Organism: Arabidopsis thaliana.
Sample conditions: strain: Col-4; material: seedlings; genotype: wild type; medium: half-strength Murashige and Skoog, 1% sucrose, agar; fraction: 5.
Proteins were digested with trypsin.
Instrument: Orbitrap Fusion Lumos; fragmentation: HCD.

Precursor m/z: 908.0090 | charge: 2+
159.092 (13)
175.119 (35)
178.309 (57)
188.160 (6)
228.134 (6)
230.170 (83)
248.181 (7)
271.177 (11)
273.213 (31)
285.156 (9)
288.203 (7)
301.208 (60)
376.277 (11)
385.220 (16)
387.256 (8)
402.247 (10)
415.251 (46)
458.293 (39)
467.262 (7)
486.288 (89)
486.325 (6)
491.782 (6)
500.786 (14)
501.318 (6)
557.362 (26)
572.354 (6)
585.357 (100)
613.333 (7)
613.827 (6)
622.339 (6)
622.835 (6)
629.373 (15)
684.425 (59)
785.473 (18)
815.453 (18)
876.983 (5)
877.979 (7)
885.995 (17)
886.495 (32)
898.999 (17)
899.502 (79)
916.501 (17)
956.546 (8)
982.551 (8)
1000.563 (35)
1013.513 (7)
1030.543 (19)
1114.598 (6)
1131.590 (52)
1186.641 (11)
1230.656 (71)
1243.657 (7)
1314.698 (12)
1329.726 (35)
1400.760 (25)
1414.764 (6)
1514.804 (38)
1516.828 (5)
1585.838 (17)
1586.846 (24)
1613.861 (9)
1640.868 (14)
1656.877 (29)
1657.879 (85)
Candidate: (tmt)-ANAVVTNTWGAVNLR
Confidence: confident, 99%
Modified residues: a TMT 6/10/11-plex tag on the N-terminus
Matched intensity: 69%
Cleavages seen: 14 of 14
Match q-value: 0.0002
Identified fragments: y1 +R 175.119, y2 +L 288.203, y3 +N 402.247, y4 +V 501.318, y5 +A 572.354, y6 +G 629.373, y7 +W 815.453, y8 +T 916.501, y9 +N 1030.543, y10 +T 1131.590, y11 +V 1230.656, y12 +V 1329.726, y13 +A 1400.760, y14 +N 1514.804, b1 +(tmt)-A 301.208, b2 +N 415.251, b3 +A 486.288, b4 +V 585.357, b5 +V 684.425, b6 +T 785.473, b8 +NT 1000.563, b9 +W 1186.641, b10 +G 1243.657, b11 +A 1314.698, y2-17 271.177, y3-17 385.220, y9-17 1013.513, b8-18 982.551, a1 273.213, a2 387.256, a3 458.293, a4 557.362, parent-18(2+) 898.999, internal NL 228.134, internal NAV 285.156, immonium W 159.092, whole tag 230.170